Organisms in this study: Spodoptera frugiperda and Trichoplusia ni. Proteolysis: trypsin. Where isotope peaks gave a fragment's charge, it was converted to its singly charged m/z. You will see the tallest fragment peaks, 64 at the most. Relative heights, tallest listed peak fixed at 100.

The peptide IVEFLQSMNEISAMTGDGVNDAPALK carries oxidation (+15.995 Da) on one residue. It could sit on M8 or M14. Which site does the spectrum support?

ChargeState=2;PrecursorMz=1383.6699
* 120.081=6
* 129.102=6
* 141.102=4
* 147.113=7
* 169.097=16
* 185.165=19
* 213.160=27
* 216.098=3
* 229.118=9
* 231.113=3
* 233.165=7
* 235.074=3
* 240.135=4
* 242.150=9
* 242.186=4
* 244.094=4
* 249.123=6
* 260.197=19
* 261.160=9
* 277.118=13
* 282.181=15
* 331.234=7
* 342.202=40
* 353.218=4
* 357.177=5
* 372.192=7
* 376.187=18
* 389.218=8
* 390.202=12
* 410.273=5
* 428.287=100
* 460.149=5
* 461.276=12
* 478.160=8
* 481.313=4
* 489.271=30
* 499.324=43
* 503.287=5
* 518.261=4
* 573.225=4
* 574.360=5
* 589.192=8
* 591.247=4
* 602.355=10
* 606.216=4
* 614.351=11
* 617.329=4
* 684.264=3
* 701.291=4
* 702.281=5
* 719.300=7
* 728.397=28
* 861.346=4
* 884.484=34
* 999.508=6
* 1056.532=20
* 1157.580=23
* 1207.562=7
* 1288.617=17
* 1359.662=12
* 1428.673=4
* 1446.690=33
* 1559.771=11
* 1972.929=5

With the modification on M8 there is a fit to y13 at 1288.617, y14 at 1359.662 and y15 at 1446.690; with it on M14 there is not. The site of modification is M8; the peptide is IVEFLQSM[+15.9949]NEISAMTGDGVNDAPALK.

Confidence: 99%
Ion assignments: 428.29 -> y4; 499.32 -> y5; 342.20 -> b3; 884.48 -> y9; 1446.69 -> y15; 489.27 -> b4; 728.40 -> y7; 213.16 -> b2; 1157.58 -> y12; 1056.53 -> y11; 185.17 -> a2; 260.20 -> y2; 376.19 -> int. VEF; 1288.62 -> y13; 169.10 -> int. AP; 282.18 -> int. PAL; 277.12 -> int. EF; 1359.66 -> y14; 461.28 -> a4; 390.20 -> int. EFL; 1559.77 -> y16; 614.35 -> y6; 602.36 -> b5; 261.16 -> int. FL; 229.12 -> int. VE; 242.15 -> int. LQ; 478.16 -> int. SM[+15.9949]NE; 389.22 -> int. FLQ; 372.19 -> int. EFL-H2O; 331.23 -> y3; 233.17 -> int. FL-CO; 147.11 -> y1; 1207.56 -> b10; 129.10 -> y1-H2O; 249.12 -> int. EF-CO; 120.08 -> imm F; 999.51 -> y10; 1972.93 -> y20-CH4SO; 574.36 -> a5; 357.18 -> int. NEI; 141.10 -> int. AP-CO; 518.26 -> int. EFLQ; 353.22 -> int. APAL; 240.14 -> int. APA; 244.09 -> int. NE; 1428.67 -> y15-H2O; 242.19 -> y2-H2O; 235.07 -> int. SM[+15.9949]; 216.10 -> int. QS